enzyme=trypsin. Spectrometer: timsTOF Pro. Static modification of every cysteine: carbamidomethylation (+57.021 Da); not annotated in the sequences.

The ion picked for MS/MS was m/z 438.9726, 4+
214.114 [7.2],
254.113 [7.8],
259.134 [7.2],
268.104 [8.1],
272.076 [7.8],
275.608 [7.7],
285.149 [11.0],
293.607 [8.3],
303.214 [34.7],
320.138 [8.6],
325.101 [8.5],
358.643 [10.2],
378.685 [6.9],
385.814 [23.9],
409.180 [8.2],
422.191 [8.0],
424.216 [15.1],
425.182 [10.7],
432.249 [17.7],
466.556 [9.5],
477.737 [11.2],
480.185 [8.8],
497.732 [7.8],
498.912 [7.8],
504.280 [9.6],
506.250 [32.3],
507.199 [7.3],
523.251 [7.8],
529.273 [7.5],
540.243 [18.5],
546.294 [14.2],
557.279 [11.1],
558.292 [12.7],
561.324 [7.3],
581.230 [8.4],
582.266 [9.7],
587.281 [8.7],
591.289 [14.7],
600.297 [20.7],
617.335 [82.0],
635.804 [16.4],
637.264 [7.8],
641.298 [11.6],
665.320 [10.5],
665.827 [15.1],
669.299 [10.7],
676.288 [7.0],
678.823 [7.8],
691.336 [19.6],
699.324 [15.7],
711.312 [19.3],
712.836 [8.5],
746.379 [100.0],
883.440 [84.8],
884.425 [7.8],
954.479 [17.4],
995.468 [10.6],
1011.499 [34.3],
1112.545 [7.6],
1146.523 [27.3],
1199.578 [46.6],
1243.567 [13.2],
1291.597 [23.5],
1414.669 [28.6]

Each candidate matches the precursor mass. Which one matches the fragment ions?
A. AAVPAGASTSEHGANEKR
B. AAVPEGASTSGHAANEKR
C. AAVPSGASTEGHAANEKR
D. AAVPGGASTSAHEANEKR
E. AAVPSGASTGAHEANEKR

Result: E, AAVPSGASTGAHEANEKR. b and y ion matches: 5 for A, 5 for B, 12 for C, 9 for D and 16 for E.

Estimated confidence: confident
Assignments: y2 (303.21), y15(4+) (378.69), y12(3+) (424.22), y3 (432.25), y8(2+) (477.74), y9-NH3(2+) (497.73), y9(2+) (506.25), y4-NH3 (529.27), y4 (546.29), y11-H2O(2+) (591.29), y11(2+) (600.30), y5 (617.34), y12(2+) (635.80), y14-NH3(2+) (699.32), y6 (746.38), y7 (883.44), y8 (954.48), y9 (1011.50), y10 (1112.55), y11 (1199.58), y14 (1414.67)